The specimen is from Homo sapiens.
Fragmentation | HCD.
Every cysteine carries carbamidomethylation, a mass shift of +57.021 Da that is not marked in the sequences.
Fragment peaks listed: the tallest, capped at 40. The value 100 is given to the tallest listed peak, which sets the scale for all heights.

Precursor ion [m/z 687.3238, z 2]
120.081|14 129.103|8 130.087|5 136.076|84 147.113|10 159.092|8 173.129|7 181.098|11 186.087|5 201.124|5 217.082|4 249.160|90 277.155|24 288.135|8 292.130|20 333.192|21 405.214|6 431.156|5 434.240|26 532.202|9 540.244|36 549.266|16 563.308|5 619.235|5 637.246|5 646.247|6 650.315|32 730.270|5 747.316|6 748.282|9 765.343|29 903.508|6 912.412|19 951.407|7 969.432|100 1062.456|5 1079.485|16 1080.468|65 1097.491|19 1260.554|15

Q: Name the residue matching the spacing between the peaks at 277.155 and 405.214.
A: Between the peaks lies a gap of 128.059, matching glutamine (Q), for which the residue mass is 128.059.

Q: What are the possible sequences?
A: IYQGFDTDTWK, high, 99%

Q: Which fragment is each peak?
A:
147.113,y1
333.192,y2
434.240,y3
549.266,y4
650.315,y5
765.343,y6
912.412,y7
969.432,y8
1097.491,y9
1260.554,y10
277.155,b2
405.214,b3
129.103,y1-18
130.087,y1-17
1079.485,y9-18
1080.468,y9-17
540.244,y9-18(2+)
249.160,a2
186.087,internal QG
217.082,internal DT
288.135,internal TW
292.130,internal YQ
120.081,Imm-F
136.076,Imm-Y
159.092,Imm-W

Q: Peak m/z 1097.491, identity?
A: At m/z 1097.491 the ion is y9, which denotes the last 9 residues (QGFDTDTWK), charge 1+.